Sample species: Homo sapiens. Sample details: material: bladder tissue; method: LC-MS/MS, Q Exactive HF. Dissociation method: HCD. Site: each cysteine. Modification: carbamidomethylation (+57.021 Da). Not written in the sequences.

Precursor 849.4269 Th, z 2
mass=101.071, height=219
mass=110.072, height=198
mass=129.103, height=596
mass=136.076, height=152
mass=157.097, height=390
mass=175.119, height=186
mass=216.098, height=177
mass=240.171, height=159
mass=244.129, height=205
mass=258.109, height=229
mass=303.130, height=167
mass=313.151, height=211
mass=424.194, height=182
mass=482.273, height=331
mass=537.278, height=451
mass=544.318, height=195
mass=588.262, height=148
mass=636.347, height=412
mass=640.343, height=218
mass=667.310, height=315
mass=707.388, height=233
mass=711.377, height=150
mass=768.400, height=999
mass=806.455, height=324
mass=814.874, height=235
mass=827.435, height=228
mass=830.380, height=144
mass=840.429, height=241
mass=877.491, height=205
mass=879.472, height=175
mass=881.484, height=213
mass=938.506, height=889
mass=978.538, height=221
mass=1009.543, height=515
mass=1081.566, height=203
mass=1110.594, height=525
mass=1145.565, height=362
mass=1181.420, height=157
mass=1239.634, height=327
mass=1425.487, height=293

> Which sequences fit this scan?
GVSSQETAGIGASAHLVN 0.99

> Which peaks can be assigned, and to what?
mz,ion
101.071,Q immonium
110.072,H immonium
129.103,a2
157.097,b2
216.098,int. SQ
244.129,b3
258.109,int. QE
303.130,int. SSQ
313.151,b4-H2O
482.273,y4
588.262,b6
640.343,y6
711.377,y7
768.400,y8
840.429,precursor-H2O^2
881.484,y9
938.506,y10
1009.543,y11
1110.594,y12
1239.634,y13